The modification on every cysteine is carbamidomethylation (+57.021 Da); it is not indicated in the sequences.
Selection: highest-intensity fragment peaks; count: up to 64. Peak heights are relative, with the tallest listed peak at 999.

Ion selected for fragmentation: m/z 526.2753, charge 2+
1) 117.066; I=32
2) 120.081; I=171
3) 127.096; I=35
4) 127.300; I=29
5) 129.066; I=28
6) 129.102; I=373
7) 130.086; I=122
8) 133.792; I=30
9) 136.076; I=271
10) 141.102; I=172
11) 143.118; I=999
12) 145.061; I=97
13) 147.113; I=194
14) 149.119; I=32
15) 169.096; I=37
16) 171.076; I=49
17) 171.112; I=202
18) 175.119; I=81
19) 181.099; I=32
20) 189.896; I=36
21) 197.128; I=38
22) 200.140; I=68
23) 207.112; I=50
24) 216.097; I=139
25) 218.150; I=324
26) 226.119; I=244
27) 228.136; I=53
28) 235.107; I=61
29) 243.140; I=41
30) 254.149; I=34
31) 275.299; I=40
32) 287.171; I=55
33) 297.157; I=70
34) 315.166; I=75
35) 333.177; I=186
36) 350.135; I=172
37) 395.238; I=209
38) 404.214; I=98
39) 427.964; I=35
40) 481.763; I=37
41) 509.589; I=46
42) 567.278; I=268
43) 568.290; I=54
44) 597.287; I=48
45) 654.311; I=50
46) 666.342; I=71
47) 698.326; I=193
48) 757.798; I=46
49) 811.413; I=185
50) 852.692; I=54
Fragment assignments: 147.113 is y1, 218.150 is y2, 333.177 is y3, 404.214 is y4, 567.278 is y5, 666.342 is y6, 171.112 is b2, 315.166 is b4, 129.102 is y1-H2O, 130.086 is y1-NH3, 200.140 is y2-H2O, 297.157 is b4-H2O, 143.118 is a2, 287.171 is a4, 117.066 is internal SG-CO, 129.066 is internal GA, 145.061 is internal SG, 207.112 is internal YA-CO, 216.097 is internal SGA, 228.136 is internal GAV, 235.107 is internal YA, 350.135 is internal YAD, 136.076 is immonium Y
Sequences that fit:
1) GLSGAVYADAK - 99%
Molecular formula: C46H74N12O16; Theoretical neutral mass: 1050.5346 Da; Error: +1.4 ppm; Intensity explained: 66%; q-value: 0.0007

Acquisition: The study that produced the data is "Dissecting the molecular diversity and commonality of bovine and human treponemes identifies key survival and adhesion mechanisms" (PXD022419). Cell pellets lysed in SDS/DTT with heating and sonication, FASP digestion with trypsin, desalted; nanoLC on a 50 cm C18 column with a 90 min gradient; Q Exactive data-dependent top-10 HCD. The sample: material: cell pellet. Cleaved with trypsin. Instrument = Q Exactive.